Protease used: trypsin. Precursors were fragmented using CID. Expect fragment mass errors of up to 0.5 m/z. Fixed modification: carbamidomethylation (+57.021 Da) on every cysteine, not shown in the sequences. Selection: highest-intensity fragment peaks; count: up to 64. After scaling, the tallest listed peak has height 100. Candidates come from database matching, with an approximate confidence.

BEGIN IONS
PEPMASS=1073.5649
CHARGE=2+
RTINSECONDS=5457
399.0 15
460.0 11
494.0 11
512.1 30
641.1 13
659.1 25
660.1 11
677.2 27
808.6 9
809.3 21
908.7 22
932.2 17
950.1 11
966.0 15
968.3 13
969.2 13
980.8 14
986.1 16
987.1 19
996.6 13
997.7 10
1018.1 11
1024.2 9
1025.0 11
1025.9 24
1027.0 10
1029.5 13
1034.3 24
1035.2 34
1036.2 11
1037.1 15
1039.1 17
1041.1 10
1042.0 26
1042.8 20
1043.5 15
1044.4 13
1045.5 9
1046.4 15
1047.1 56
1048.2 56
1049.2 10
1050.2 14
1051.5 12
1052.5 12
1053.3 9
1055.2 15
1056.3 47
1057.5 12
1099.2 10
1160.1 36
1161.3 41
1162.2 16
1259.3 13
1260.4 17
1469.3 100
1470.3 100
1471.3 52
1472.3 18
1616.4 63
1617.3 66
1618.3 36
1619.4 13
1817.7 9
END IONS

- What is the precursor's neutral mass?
  2145.115 Da, i.e. (m/z − 1.00728) × 2.

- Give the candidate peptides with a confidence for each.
  DTISIFPLVLDEEDVEAIK 99%

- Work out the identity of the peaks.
  1470.3 is y13 13C | 1469.3 is y13 | 1617.3 is y14 13C | 1616.4 is y14 | 1047.1 is y9 | 1160.1 is y10 | 512.1 is b5-H2O | 677.2 is b6 | 659.1 is b6-H2O | 908.7 is y16^2 | 932.2 is y8 | 986.1 is b9 | 399.0 is b4-H2O | 1259.3 is y11 | 968.3 is b9-H2O | 660.1 is b6-H2O 13C | 460.0 is y4 | 1099.2 is b10 | 808.6 is y14^2

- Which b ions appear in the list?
  b6, b9 and b10.